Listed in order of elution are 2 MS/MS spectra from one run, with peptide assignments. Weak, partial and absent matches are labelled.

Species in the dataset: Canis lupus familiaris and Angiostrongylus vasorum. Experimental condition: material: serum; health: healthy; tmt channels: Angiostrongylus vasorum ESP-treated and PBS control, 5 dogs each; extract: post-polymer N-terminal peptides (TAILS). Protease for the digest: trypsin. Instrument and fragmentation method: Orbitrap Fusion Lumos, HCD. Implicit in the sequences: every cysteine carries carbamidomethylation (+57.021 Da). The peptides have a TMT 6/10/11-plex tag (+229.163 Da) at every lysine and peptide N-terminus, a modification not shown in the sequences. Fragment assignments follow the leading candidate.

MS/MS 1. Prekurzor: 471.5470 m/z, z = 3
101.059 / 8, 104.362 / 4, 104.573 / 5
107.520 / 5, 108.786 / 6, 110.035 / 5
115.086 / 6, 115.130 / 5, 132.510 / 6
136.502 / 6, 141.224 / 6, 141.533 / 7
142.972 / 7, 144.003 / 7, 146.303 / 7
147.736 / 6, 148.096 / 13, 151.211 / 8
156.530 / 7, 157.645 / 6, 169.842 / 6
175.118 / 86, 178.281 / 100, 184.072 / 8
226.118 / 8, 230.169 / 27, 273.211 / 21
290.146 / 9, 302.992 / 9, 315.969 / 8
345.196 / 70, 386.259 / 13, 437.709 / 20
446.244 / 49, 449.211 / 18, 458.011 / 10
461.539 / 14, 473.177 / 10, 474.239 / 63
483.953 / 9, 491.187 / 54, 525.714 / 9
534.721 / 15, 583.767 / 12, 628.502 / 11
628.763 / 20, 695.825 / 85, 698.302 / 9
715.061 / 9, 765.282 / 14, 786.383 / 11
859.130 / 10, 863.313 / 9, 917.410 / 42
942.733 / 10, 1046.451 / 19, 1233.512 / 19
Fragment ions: none
Plausible peptides: unassigned

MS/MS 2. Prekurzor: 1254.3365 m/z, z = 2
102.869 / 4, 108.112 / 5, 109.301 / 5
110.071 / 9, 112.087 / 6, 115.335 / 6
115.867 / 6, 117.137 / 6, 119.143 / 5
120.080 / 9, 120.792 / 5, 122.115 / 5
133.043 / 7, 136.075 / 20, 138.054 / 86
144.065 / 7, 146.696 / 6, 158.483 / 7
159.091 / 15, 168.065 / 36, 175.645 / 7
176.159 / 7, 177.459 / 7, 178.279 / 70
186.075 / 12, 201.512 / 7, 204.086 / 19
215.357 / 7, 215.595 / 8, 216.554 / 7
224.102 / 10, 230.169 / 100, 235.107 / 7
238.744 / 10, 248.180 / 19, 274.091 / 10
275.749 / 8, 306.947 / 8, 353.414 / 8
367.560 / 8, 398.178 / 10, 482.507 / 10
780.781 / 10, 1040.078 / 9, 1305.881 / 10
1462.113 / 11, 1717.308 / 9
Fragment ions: none
Plausible peptides: unidentified